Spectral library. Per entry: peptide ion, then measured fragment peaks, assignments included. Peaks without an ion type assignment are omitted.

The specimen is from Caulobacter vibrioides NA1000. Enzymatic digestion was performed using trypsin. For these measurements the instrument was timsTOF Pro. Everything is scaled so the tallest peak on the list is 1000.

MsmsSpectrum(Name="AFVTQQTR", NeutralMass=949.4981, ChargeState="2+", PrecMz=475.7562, peakList={308.1616: (17, "y5-H2O^2"), 318.1771: (46, "b3"), 387.1942: (48, "y3-NH3"), 404.2248: (95, "y3"), 431.2304: (35, "y7-H2O^2"), 514.2731: (24, "y4-H2O"), 515.2551: (81, "y4-NH3"), 532.2827: (259, "y4"), 616.2983: (37, "y5-NH3"), 633.3311: (1000, "y5"), 714.3942: (29, "y6-H2O"), 732.4003: (555, "y6"), 879.4742: (51, "y7")})
Est. probability: 99%

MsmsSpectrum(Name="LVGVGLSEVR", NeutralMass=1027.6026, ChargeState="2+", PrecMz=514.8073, peakList={270.1794: (130, "b3"), 274.1844: (43, "y2"), 327.2010: (23, "int. GVGL"), 403.2308: (18, "y3"), 473.2356: (11, "y4-NH3"), 490.2622: (131, "y4"), 603.3452: (155, "y5"), 643.3366: (22, "y6-NH3"), 660.3660: (731, "y6"), 759.4354: (123, "y7"), 798.4446: (59, "y8-H2O"), 816.4571: (1000, "y8"), 915.5280: (121, "y9")})
Est. probability: 99%

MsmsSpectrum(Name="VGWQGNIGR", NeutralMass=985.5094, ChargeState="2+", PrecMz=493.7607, peakList={244.1062: (102, "int. GW"), 315.1469: (47, "int. WQ"), 343.1745: (135, "b3"), 345.2188: (31, "y3"), 372.1671: (60, "int. GWQ"), 415.7179: (29, "y7^2"), 444.2330: (21, "y8^2"), 454.2057: (32, "b4-NH3"), 459.2623: (36, "y4"), 484.7559: (23, "precursor-H2O^2"), 516.2874: (1000, "y5"), 627.3199: (372, "y6-NH3"), 644.3448: (888, "y6"), 813.3987: (119, "y7-NH3"), 830.4267: (234, "y7"), 870.4157: (58, "y8-NH3"), 887.4459: (479, "y8")})
Est. probability: 99%